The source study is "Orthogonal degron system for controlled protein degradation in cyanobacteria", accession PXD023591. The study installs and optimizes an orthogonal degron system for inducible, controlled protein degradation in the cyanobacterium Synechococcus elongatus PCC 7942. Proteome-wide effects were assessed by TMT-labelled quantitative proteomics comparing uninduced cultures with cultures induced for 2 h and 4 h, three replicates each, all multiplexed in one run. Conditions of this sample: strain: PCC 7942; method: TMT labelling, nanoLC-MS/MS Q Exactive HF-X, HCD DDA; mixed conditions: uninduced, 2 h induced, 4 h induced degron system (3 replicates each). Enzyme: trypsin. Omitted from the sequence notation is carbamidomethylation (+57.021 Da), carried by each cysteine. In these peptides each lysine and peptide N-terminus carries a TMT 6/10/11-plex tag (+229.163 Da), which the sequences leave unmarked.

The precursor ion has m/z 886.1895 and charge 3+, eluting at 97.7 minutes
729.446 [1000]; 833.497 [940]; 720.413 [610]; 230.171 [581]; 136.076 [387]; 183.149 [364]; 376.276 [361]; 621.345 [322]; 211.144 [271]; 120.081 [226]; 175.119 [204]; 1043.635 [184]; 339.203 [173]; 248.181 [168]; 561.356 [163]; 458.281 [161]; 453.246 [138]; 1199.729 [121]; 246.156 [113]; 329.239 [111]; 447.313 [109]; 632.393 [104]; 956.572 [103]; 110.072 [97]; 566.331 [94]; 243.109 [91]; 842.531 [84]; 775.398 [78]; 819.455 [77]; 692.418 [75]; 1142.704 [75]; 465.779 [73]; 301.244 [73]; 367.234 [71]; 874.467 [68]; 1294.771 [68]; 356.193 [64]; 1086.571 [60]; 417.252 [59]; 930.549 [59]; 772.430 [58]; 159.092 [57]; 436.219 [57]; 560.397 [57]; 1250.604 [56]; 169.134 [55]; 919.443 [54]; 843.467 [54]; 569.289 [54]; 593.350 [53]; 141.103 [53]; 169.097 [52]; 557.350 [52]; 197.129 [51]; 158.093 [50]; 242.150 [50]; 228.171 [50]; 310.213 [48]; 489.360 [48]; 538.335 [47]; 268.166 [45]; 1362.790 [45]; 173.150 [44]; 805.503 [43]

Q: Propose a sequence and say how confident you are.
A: VEYVLPLVGYPLQNLPANAK
P(correct): 99%
Also possible: none found

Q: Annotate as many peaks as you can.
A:
* 136.076 = imm Y
* 141.103 = PA-CO internal
* 169.097 = PA internal
* 183.149 = LP-CO internal
* 211.144 = LP internal
* 230.171 = whole tag
* 242.150 = LQ internal
* 243.109 = QN internal
* 301.244 = a1
* 310.213 = VLP internal
* 329.239 = b1
* 339.203 = PLQ internal
* 356.193 = LQN internal
* 367.234 = PLVG internal
* 376.276 = y1
* 447.313 = y2
* 453.246 = PLQN internal
* 458.281 = b2
* 561.356 = y3
* 566.331 = PLQNL internal
* 593.350 = a3
* 621.345 = b3
* 632.393 = y4
* 692.418 = a4
* 720.413 = b4
* 729.446 = y5
* 805.503 = a5
* 833.497 = b5
* 842.531 = y6
* 930.549 = b6
* 956.572 = y7
* 1043.635 = b7
* 1142.704 = b8
* 1199.729 = b9
* 1294.771 = y10
* 1362.790 = b10

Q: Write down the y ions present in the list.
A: y1, y2, y3, y4, y5, y6, y7 and y10.

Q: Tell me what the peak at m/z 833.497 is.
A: The m/z 833.497 peak is b5, meaning the first 5 residues (VEYVL), charge 1+.

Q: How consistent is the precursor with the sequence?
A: From the calculated m/z, 886.1875, an error of +2.3 ppm follows.

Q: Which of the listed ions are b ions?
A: b1, b2, b3, b4, b5, b6, b7, b8, b9 and b10.